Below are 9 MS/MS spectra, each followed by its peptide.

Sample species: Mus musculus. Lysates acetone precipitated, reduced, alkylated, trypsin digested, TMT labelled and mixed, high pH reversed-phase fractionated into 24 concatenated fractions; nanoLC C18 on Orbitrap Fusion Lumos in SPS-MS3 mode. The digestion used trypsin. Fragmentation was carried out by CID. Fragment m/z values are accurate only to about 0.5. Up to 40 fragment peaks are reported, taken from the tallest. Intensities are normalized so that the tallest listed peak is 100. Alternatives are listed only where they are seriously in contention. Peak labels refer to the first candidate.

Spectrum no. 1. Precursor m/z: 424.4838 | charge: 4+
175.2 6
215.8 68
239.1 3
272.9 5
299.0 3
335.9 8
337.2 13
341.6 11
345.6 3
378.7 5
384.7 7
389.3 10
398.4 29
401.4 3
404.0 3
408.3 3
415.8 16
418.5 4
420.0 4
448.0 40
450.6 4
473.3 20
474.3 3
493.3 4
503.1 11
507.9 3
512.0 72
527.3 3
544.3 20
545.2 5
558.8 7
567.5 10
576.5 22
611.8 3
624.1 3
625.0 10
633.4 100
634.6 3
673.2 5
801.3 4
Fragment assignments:
- y1 +R, 175.2
- y3++ +VR, 215.8
- y6++ +LHD, 398.4
- y7++ +V, 448.0
- y8++ +Q, 512.0
- y9++ +E, 576.5
- y10++ +A, 611.8
- b2 +(+229.16)-DQ, 473.3
- b3 +A, 544.3
- b4 +E, 673.2
- b4++, 337.2
- b5 +Q, 801.3
- b9++, 633.4
- y6-H2O++, 389.3
- y5++ or y8+++, 341.6
- y9-H2O++ or b8-NH3++, 567.5
- b2 M+1, 474.3
Peptide candidates:
- (+229.16)-DQAEQVLHDVRR	very high

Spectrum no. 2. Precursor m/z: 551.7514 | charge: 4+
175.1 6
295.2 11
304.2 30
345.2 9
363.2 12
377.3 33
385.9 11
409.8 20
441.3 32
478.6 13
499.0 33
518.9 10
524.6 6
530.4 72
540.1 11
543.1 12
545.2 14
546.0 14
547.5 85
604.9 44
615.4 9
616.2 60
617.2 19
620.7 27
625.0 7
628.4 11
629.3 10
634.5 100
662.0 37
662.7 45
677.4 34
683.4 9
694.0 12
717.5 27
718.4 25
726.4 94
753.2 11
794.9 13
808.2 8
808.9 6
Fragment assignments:
- y1 +R, 175.1
- y2 +E, 304.2
- y4++ +RE, 295.2
- y6++ +ND, 409.8
- y9++ +TC(+57.02)E, 604.9
- y10++ +D, 662.7
- y11++ +Q, 726.4
- y12++ +H, 794.9
- y12+++, 530.4
- b1 +(+229.16)-D, 345.2
- b3 +SL, 545.2
- b4 +A, 616.2
- b5 +H, 753.2
- b5++, 377.3
- b6++ +Q, 441.3
- b7++ +D, 499.0
- b10++ +TC(+57.02)E, 694.0
- b12++ +ND, 808.2
- b14+++ +RE, 634.5
- b15+++ +E, 677.4
- p-H2O++++, 547.5
- b4 M+1, 617.2
Peptide candidates:
- (+229.16)-DSLAHQDTC(+57.02)ENDREER	very high

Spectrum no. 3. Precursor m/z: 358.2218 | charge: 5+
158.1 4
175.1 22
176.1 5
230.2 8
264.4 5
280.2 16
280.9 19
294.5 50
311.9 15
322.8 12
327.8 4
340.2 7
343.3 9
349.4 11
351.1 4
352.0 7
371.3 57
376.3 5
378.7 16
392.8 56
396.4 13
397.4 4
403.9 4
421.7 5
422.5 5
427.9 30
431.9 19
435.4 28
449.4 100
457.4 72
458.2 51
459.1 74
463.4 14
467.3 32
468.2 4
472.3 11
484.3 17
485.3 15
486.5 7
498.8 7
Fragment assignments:
- y1 +R, 175.1
- y6++, 396.4
- y7++ +A, 431.9
- y8++ +A, 467.3
- b1++ +(+229.16)-K(+229.16), 294.5
- b3++ +PG, 371.3
- b4++ +L, 427.9
- b5++ +A, 463.4
- b6++ +A, 498.8
- b9+++ +HIQ, 459.1
- y1-NH3, 158.1
Peptide candidates:
- (+229.16)-K(+229.16)PGLAAHIQTHR	very high

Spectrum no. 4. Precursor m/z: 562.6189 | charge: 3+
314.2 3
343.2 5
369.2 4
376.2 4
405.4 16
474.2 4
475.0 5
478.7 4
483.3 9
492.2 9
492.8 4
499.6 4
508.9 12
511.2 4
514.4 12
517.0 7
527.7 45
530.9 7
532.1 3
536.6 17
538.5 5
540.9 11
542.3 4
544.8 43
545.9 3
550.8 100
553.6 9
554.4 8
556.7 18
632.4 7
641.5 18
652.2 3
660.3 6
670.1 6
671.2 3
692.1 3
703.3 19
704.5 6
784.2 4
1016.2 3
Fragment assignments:
- y7, 670.1
- b5, 703.3
- b8 +PTD, 1016.2
- b8++, 508.9
- b11++ +PPA, 641.5
- y10-H2O++, 483.3
- p-H2O+++, 556.7
- y7 M+1, 671.2
Peptide candidates:
- (+229.16)-ETATAPTDPPAPTST	high

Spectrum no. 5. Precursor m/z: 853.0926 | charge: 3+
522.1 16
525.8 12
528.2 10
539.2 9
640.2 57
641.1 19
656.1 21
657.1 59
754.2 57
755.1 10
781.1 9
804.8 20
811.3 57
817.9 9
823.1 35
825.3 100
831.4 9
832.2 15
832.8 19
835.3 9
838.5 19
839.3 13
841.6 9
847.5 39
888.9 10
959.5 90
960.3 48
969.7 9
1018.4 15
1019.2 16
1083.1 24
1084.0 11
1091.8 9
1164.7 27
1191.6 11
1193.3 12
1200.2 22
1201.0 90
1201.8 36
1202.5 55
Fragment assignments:
- y2 +YK(+229.16), 539.2
- y3 +T, 640.2
- y10++, 754.2
- y11++ +R, 832.8
- y12++ +I, 888.9
- y14++ +VC(+57.02), 1018.4
- b2 +(+229.16)-YE, 522.1
- b6++, 525.8
- b13++, 959.5
- b15++ +TY, 1091.8
- p-H2O+++, 847.5
- y3 M+1, 641.1
Peptide candidates:
- (+229.16)-YEVC(+57.02)IRPFFNSC(+57.02)DTYK(+229.16)	very high

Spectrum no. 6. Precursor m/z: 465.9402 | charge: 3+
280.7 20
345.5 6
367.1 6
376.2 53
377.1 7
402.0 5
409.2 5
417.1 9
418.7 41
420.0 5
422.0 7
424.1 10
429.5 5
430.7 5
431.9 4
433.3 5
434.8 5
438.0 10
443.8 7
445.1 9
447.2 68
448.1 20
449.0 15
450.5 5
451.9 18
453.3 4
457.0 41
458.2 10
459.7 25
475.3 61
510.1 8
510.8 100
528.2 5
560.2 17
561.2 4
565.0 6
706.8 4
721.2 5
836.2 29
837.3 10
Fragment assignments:
- y1 +K(+229.16), 376.2
- y2 +A, 447.2
- b6++, 475.3
- b7++ +A, 510.8
- y3++ or b3++, 280.7
- y5++ or b5++, 418.7
- y3 or b3, 560.2
- b5 or y5, 836.2
- y1 M+1, 377.1
- y2 M+1, 448.1
Peptide candidates:
- (+229.16)-LGC(+57.02)FEIAK(+229.16)	very high

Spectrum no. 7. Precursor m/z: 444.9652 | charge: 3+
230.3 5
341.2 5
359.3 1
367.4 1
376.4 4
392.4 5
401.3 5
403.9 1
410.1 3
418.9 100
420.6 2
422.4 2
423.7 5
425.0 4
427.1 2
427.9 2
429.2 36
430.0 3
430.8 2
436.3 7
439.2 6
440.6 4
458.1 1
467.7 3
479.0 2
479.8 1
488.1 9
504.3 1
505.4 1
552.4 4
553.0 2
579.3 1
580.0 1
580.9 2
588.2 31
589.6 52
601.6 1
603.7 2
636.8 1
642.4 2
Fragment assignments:
- y1 +K(+229.16), 376.4
- y5++, 423.7
Peptide candidates:
- (+229.16)-RTLLMIK(+229.16)	high

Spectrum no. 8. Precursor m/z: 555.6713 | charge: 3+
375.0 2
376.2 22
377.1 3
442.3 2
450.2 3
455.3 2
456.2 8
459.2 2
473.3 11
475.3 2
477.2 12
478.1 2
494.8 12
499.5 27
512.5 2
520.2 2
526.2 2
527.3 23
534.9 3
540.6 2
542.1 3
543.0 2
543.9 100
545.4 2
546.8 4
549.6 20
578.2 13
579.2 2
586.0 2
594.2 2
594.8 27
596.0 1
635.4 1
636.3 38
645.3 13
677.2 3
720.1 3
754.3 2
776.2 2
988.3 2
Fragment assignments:
- y1 +K(+229.16), 376.2
- y2 +T, 477.2
- y3 +T, 578.2
- y4 +V, 677.2
- b7++, 494.8
- b8++ +V, 543.9
- b9++ +T, 594.8
- b6-H2O++, 450.2
- b10-H2O++, 636.3
- b10++ or y10++, 645.3
- p-H2O+++, 549.6
- y2 M+1, 478.1
- y3 M+1, 579.2
Peptide candidates:
- (+229.16)-FLENALAVTTK(+229.16)	very high

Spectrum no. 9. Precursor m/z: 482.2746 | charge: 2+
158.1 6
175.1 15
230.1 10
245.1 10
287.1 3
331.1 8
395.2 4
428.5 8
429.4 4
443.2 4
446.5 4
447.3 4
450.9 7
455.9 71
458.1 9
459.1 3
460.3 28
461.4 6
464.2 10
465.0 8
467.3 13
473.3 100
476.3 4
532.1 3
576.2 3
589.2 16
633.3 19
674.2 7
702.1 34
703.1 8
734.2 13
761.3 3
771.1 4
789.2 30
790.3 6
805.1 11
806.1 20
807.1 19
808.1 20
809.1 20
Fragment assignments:
- y1 +R, 175.1
- y6, 576.2
- y7 +G, 633.3
- b1 +(+229.16)-T, 331.1
- b4 +GGS, 532.1
- b5 +G, 589.2
- b6 +L, 702.1
- b7 +S, 789.2
- y1-NH3, 158.1
- a7, 761.3
- p-H2O++, 473.3
- b6 M+1, 703.1
- b7 M+1, 790.3
Peptide candidates:
- (+229.16)-TGGSGLSR	very high